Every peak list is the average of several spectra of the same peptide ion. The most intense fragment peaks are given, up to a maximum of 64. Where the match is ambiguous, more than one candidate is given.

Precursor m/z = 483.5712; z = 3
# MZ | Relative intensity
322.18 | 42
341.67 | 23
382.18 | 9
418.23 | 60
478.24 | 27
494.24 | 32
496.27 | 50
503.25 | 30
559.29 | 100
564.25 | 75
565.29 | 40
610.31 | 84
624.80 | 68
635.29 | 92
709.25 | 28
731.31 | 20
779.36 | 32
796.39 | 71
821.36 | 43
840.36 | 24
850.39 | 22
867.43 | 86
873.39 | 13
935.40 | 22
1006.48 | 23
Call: EAMLHAWNSYVK [very strong, 99%]
Modified residues: none
Elemental formula: C66H97N17O18S
Bond coverage: 6 of 11
Ion assignments:
internal LHA: 322.18
internal MLH: 382.18
y4: 496.27
y9²⁺: 559.29
b5-H2O: 564.25
y5: 610.31
y10²⁺: 624.80
b6-H2O: 635.29
y6-NH3: 779.36
y6: 796.39
b7-H2O: 821.36
y7-NH3: 850.39
y7: 867.43
b8-H2O: 935.40

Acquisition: Sampled organism(s): Zea mays. MS2 fragmentation method: CID.